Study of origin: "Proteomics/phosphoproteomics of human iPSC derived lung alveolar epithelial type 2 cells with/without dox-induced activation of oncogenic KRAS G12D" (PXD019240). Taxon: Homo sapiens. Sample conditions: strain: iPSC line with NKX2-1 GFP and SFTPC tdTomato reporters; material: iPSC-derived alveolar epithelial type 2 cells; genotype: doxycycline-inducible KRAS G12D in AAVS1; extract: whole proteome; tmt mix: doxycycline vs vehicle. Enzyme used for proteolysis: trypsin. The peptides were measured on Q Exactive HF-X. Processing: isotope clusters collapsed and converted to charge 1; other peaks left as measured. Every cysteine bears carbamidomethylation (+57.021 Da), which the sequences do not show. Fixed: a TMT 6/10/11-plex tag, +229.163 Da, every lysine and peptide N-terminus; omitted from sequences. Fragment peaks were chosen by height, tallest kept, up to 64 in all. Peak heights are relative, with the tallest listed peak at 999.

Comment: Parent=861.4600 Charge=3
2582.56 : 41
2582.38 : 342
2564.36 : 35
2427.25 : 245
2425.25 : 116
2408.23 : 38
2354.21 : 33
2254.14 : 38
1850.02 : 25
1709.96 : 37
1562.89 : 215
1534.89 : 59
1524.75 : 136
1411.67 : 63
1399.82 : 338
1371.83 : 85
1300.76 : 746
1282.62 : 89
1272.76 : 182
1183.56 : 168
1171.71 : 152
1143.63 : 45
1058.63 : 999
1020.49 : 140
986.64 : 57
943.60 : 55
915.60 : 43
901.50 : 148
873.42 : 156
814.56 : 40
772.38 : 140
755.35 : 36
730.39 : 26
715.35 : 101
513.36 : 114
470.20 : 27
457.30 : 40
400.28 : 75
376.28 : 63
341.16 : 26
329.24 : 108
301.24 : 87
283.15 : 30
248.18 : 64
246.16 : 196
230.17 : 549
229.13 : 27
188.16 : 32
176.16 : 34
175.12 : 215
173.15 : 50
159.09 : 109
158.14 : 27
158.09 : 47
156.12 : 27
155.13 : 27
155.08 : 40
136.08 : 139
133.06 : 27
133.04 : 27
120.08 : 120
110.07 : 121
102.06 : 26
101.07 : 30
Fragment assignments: 101.07: Imm-Q, 102.06: Imm-E, 120.08: Imm-F, 136.08: Imm-Y, 155.08: internal GP, 158.09: y(1)-NH3, 159.09: Imm-W, 175.12: y(1), 229.13: y(2)-NH3, 230.17: whole tag, 246.16: y(2), 301.24: a(1), 329.24: b(1), 341.16: internal PGW, 457.30: b(2), 470.20: internal PGWE, 715.35: y(6), 730.39: internal QKED, 755.35: y(7)-NH3, 772.38: y(7), 814.56: b(3), 873.42: y(8), 915.60: a(4), 943.60: b(4), 1020.49: y(9), 1058.63: b(5), 1171.71: b(6), 1183.56: y(10), 1272.76: a(7), 1282.62: y(11), 1300.76: b(7), 1371.83: a(8), 1399.82: b(8), 1411.67: y(12), 1524.75: y(13), 1534.89: a(9), 1562.89: b(9), 1709.96: b(10), 1850.02: b(12)-H2O, 2254.14: y(17), 2582.38: prec
Best match: VQKEDIEVYFTGPGWEAR (prob. 99%)
Modifications: only the fixed ones
Monoisotopic mass: 2581.3582 Da
Mass error: -0.0 ppm
Intensity explained: 81%
Cleavages seen: 14 of 17
Source protein: Transcription factor p65 (RELA, Q04206)
Organism: Homo sapiens
Neutral mass: 2581.358 Da